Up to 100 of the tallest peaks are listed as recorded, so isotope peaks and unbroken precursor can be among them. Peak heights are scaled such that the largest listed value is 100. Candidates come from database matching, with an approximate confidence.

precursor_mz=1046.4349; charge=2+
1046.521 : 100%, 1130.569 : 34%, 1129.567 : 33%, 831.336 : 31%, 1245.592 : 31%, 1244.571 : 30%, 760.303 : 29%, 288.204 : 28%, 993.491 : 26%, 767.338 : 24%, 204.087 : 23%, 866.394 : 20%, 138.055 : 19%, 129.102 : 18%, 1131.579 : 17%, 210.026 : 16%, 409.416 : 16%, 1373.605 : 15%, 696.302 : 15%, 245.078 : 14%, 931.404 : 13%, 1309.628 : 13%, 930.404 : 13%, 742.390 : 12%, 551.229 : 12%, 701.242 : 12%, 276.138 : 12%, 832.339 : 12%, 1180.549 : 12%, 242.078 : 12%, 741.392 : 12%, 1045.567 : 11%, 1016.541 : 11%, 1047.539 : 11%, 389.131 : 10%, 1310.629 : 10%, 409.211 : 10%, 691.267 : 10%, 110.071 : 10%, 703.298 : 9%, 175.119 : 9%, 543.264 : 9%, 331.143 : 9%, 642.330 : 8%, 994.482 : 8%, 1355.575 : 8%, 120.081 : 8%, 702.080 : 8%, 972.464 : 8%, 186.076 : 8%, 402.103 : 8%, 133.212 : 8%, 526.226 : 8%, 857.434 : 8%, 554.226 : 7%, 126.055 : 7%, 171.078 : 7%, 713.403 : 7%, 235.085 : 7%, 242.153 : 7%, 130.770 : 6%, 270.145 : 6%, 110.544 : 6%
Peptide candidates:
1. GSDEC[Carbamidomethyl]GIESNIVAGM[Oxidation]M[Oxidation]KFD 90%
PTMs: carbamidomethylation on C5, oxidation on M15 and oxidation on M16
Molecular formula: C84H134N22O34S3
Error: -2.0 ppm
Intensity explained: 25%
Cleavages seen: 7 of 18
Neutral mass: 2090.855 Da
Order not shown by the fragments: G1-E4, C5-I7, S9-I11, G14-M16, K17-D19
Fragment assignments:
y7+ 831.336
y11+ 1244.571
y6+ 760.303
y7-CH4SO+ 767.338
y12+ 1373.605
y6-CH4SO+ 696.302
y8+ M+1 931.404
y8+ 930.404
y7+ M+1 832.339
b3-H2O+ 242.078
b4+ 389.131
y3+ 409.211
int. C[Carbamidomethyl]GI 331.143
y12-H2O+ 1355.575
imm F 120.081

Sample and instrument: The sample was taken from Dreissena rostriformis bugensis. Digested with trypsin. The data come from Q Exactive HF-X.